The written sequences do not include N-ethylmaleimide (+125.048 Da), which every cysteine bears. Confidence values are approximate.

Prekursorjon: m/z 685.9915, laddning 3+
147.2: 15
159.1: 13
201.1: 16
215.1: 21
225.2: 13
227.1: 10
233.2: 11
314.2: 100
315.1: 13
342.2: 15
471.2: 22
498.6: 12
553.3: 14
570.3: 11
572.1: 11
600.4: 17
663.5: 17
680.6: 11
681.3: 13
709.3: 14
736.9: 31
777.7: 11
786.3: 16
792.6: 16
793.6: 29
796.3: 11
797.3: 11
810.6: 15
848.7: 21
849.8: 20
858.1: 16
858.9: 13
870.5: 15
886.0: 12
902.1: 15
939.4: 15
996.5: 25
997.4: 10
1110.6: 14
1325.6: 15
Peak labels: 147.2 [y1]; 553.3 [y4]; 681.3 [y5]; 796.3 [y6]; 996.5 [y8]; 498.6 [y8++]; 1325.6 [y11]; 663.5 [y11++]; 736.9 [y12++]; 793.6 [y13++]; 858.1 [y14++]; 342.2 [b2]; 471.2 [b3]; 201.1 [a1]; 314.2 [a2]; 997.4 [y8 13C]
Best candidate: CLELFSELAEDKENYK
Estimated confidence: 0.99
Formula: C91H138N20O32S | Calculated mass: 2054.9507 Da | Precursor error: +1.0 ppm | Share of listed intensity explained: 52% | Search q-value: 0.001 | Measured neutral mass: 2054.953 Da

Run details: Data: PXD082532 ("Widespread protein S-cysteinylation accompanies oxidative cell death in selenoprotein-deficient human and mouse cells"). Species listed for the study: Homo sapiens and Mus musculus. Peptides were produced with trypsin as the protease. Fragmentation was carried out by HCD, with Orbitrap Fusion Lumos as the instrument. Fragment m/z values are accurate only to about 0.5.